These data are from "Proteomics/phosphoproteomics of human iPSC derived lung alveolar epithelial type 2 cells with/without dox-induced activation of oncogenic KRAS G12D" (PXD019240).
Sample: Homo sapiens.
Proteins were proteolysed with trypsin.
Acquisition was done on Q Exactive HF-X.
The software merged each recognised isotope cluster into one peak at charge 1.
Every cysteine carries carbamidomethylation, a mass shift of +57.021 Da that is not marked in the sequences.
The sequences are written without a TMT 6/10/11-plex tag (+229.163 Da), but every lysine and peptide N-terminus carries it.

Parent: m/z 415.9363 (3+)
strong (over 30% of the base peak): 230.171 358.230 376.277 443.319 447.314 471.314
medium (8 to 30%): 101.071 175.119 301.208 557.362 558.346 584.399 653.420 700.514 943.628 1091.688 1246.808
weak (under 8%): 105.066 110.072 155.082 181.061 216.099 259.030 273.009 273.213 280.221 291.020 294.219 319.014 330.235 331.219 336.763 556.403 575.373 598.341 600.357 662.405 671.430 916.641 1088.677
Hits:
* AGLLSQAK, 0.99
PTMs: only the fixed ones | Elemental formula: C50[13C]8H102N12[15N]2O15 | Backbone bonds with an ion: 7 of 7 | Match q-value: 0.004 | From protein: Exosome complex component MTR3 (EXOSC6, Q5RKV6) | Protein's organism: Homo sapiens | Neutral mass: 1244.787 Da | Residues whose order the peaks leave open: none
Fragment annotation: 101.071 immonium Q, 216.099 SQ internal, 230.171 cleaved tag, 273.213 a1, 301.208 b1, 330.235 a2, 358.230 b2, 376.277 y1, 443.319 a3, 447.314 y2, 471.314 b3, 556.403 a4, 557.362 y3-H2O, 558.346 y3-NH3, 575.373 y3, 584.399 b4, 653.420 b5-H2O, 662.405 y4, 671.430 b5